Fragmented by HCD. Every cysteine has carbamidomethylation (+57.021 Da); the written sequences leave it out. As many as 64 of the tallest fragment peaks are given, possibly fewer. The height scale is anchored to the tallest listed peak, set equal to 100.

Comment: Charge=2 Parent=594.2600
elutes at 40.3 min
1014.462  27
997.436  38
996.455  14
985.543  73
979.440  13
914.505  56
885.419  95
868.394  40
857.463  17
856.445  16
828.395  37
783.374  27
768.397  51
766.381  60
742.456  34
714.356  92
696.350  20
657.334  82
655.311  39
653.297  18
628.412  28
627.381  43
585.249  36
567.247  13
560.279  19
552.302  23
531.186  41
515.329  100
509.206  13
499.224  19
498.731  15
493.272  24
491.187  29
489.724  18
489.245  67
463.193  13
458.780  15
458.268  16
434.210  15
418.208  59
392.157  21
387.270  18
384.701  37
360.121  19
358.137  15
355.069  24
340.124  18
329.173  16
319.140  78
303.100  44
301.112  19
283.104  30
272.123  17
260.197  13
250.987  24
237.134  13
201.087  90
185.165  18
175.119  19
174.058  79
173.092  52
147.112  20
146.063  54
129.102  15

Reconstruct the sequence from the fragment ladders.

For precursor m/z 594.2600 and charge 2+: neutral mass 1186.505 Da.

y-ion series, C-terminus onward, starting at 19.018 (water plus a proton):
y2 319.140: +300.122 = tentatively H + Y, or N + W, order unknown
y3 418.208: +99.068 = V
y4 489.245: +71.037 = A
y5 560.279: +71.034 = A
y6 657.334: +97.055 = P
y7 714.356: +57.022 = G
y8 828.395: +114.039 = N
y9 885.419: +57.024 = G
y10 1014.462: +129.043 = E
Whole peptide (MH+) minus the last y ion: 173.05 = M with the terminal +42.01

b ladder, starting at 1.007 for a proton, read from the N-terminus:
b1 174.058: +173.051 = M with the terminal +42.01
b2 303.100: +129.042 = E
b3 360.121: +57.021 = G
b5 531.186: +171.065 = tentatively G + N, order unknown

From these steps alone: [+42.0106]-MEGNGPAAV[300.122].

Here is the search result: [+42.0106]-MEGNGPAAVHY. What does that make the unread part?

HY weighs 300.122, for the gap of 300.122.
Calculated mass 1186.508 Da; observed 1186.505 Da.

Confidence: 0.99
Fragment ions: a1 = 146.06 | b1 = 174.06 | int VH = 237.13 | int EGN-H2O = 283.10 | int EGN = 301.11 | b2 = 303.10 | y2 = 319.14 | y6(2+) = 329.17 | int EGNG = 358.14 | b3 = 360.12 | y3 = 418.21 | y4 = 489.25 | y10-H2O(2+) = 498.73 | y10-NH3(2+) = 499.22 | b5 = 531.19 | y5 = 560.28 | parent-H2O(2+) = 585.25 | y6 = 657.33 | y7 = 714.36 | y8 = 828.40 | y9-NH3 = 868.39 | y9 = 885.42 | y10-H2O = 996.46 | y10-NH3 = 997.44 | y10 = 1014.46